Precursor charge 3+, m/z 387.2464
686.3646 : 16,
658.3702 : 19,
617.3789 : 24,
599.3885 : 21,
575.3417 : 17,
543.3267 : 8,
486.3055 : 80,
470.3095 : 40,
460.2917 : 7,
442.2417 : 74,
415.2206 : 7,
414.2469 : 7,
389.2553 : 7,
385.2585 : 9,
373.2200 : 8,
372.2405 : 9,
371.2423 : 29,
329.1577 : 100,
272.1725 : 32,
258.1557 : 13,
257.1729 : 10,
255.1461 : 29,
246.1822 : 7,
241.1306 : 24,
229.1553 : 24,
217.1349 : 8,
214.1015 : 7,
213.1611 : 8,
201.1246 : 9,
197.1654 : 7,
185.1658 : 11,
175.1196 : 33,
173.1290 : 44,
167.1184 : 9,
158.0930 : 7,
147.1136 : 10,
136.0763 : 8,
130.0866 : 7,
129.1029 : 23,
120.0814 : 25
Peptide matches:
- KIFATLTRPL (0.99)
Chemical formula: C55H94N14O13
Matched intensity: 25%
Backbone bonds with an ion: 6 of 9
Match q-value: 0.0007
Precursor neutral mass: 1158.717 Da
Termini: one end was not made by the enzyme
Fragment ions:
120.0814: imm. F
229.1553: y2+
371.2423: b3-H2O+
385.2585: y3+
389.2553: b3+
460.2917: b4+
486.3055: y4+
543.3267: b5-H2O+
599.3885: y5+

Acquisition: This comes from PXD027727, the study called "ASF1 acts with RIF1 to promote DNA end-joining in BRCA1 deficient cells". Organism(s): Homo sapiens. Conditions of this sample: strain: HEK293T; material: cells; genotype: SFB tag knock-in at endogenous RIF1 N-terminus; treatment: bait: SFB-RIF1; extract: chromatin fraction, tandem affinity purification. For digestion, trypsin was used. Acquisition details: instrument Q Exactive HF, fragmentation HCD.